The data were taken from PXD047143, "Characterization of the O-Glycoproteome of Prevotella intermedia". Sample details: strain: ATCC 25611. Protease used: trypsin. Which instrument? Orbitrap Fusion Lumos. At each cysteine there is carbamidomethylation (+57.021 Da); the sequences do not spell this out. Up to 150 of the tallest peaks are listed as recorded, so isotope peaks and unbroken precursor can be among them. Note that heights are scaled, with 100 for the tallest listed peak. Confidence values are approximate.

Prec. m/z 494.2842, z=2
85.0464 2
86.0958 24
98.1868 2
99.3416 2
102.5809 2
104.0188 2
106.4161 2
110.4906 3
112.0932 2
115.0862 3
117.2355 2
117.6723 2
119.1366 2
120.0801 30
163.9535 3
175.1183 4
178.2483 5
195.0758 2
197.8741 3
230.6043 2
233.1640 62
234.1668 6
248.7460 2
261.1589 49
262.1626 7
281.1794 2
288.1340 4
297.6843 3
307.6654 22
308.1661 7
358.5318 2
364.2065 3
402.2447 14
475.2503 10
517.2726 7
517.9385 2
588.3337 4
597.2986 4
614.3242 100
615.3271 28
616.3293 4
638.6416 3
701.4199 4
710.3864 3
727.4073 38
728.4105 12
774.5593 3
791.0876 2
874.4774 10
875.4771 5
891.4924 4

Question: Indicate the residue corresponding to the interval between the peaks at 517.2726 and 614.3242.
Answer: The two peaks differ by 97.0516; this matches proline (P), residue mass 97.0528.

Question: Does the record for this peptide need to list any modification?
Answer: Negative.

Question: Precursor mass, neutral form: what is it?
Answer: 986.554 Da, where the mass equals 2 times (m/z − 1.00728).

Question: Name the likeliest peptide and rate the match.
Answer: LFLPDNLR - confident

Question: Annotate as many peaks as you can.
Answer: 175.12 y1; 402.24 y3; 517.27 y4; 614.32 y5; 307.67 y5++; 727.41 y6; 364.21 y6++; 874.48 y7; 261.16 b2; 597.30 y5-NH3; 710.39 y6-NH3; 233.16 a2; 86.10 immonium L/I; 120.08 immonium F; 234.17 a2 13C; 262.16 b2 13C; 308.17 y5++ 13C; 615.33 y5 13C; 616.33 y5 13C2; 728.41 y6 13C; 875.48 y7 13C

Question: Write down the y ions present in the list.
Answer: y1, y3, y4, y5, y6 and y7.

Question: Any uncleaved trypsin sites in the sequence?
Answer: Zero missed sites.

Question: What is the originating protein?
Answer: Uncharacterized protein (CUB97_10700, A0A2M8M3Q1), residues 216 to 223 (shared; other genes: 12).